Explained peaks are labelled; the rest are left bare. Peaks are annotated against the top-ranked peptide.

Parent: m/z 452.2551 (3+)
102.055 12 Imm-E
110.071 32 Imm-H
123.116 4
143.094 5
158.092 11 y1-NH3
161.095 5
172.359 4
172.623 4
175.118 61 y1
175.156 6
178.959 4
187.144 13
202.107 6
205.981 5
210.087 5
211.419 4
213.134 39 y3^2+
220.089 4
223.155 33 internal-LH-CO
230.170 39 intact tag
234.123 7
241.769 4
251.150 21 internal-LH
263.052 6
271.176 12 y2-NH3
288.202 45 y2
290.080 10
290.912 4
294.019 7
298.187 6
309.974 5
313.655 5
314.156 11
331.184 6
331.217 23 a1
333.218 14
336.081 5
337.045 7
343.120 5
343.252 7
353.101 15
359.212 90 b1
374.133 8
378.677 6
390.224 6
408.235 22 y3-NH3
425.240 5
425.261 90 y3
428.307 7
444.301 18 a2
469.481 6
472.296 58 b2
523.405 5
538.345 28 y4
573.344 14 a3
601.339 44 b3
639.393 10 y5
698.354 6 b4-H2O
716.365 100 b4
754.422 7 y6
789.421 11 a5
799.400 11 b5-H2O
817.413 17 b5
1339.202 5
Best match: [+229.1629]-ELEDTLHIR
Conf.: 0.99
Modified residues: a TMT 6/10/11-plex tag on the N-terminus
Molecular formula: C56[13C]4H100N15[15N]O19
Theoretical neutral mass: 1353.7455 Da
Error: -1.5 ppm
Bond coverage: 8 of 8
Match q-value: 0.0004
Precursor neutral mass: 1353.743 Da

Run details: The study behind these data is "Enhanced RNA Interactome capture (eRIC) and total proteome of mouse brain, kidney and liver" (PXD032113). Organism: Mus musculus. Recorded for this sample: strain: C57BL/6J; genotype: wild type. Cleavage enzyme: trypsin. Instrument | Orbitrap Fusion Lumos.